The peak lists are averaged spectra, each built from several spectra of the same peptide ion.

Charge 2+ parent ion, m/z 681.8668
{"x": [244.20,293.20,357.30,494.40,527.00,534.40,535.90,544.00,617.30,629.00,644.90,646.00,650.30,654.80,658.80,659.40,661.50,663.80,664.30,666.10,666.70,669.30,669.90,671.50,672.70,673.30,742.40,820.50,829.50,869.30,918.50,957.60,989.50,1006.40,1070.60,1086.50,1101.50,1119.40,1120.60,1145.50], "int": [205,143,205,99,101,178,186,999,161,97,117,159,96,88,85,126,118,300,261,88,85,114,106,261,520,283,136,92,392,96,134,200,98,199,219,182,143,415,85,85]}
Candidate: YELQSAQSVLPK
How sure: very strong
Mods: none
Elemental formula: C61H99N15O20
Protein match: Uncharacterized protein C23C11.06c (SPAC23C11.06c, O13912)
Species: Schizosaccharomyces pombe
Labelled peaks: 244.20 y2, 357.30 y3, 671.50 y6, 742.40 y7, 829.50 y8, 957.60 y9, 1070.60 y10, 535.90 y10^2+, 293.20 b2, 534.40 b4, 820.50 b7, 1006.40 b9, 1119.40 b10, 989.50 b9-NH3, 1101.50 b10-H2O, 672.70 prec-H2O^2+, 1120.60 b10 isotope

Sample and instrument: Organism of origin: Schizosaccharomyces pombe. MS2 fragmentation method: CID. MS2 resolution: low (0.5 m/z tolerance).